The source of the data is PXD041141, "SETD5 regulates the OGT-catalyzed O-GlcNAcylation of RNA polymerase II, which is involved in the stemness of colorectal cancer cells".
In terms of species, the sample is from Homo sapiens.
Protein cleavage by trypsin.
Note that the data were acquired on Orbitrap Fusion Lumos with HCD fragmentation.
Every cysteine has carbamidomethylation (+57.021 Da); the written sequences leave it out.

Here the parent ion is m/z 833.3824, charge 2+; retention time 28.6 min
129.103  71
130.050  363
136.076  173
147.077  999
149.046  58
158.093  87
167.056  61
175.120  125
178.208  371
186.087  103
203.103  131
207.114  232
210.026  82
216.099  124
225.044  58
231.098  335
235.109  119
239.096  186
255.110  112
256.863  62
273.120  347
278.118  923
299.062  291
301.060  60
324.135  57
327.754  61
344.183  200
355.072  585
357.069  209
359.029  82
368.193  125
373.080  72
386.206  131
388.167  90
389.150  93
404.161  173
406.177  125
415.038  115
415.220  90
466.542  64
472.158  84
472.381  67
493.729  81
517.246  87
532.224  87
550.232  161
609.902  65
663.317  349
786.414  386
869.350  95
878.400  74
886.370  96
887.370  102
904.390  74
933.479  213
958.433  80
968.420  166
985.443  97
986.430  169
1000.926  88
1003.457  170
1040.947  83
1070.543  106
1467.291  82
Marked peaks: 147.077 [y1+ +Q] | 278.118 [y2+ +M] | 406.177 [y3+ +Q] | 550.232 [y5+ +GS] | 663.317 [y6+ +I] | 231.098 [b2+ +TE] | 344.183 [b3+ +L] | 415.220 [b4+ +A] | 904.390 [b8+] | 1003.457 [b9+ +V] | 130.050 [y1-NH3+] | 388.167 [y3-H2O+] | 389.150 [y3-NH3+] | 532.224 [y5-H2O+] | 886.370 [b8-H2O+] | 985.443 [b9-H2O+] | 986.430 [b9-NH3+] | 203.103 [a2+] | 216.099 [internal NT] | 255.110 [internal GSQ-H2O] | 273.120 [internal GSQ] | 386.206 [internal IGSQ] | 404.161 [internal GSQM] | 887.370 [b8-H2O+ iso1]
Peptide: TELACNNTVIGSQMQ
Confidence in the match: secure, 99%
Mods: only the fixed ones
Explained intensity: 51%
Backbone bonds with an ion: 9 of 14
Precursor neutral mass: 1664.750 Da
Specificity: one end was not made by the enzyme
Stretches of unproven order: T1-E2, C5-T8, G11-S12